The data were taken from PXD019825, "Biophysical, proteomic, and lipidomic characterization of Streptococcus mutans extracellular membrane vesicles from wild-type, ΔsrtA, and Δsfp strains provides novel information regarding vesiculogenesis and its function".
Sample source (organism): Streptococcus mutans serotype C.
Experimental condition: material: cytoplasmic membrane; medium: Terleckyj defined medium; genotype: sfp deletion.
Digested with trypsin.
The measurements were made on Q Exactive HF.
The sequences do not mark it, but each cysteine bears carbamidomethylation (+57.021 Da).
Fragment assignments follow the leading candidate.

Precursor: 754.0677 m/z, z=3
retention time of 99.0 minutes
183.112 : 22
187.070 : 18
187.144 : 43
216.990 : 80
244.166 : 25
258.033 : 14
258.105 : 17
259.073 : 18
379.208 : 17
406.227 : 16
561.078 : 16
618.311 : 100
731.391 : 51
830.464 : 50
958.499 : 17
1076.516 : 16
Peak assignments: 406.227 -> y4, 618.311 -> y6, 731.391 -> y7, 830.464 -> y8, 1076.516 -> b10
First choice: GKNSTWAPSFLIQVLPDGTTK, probability 90%
Error: -3.8 ppm
Bond coverage: 5 of 20
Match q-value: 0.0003
Protein match: Levansucrase (ftf, P11701)
Protein's organism: Streptococcus mutans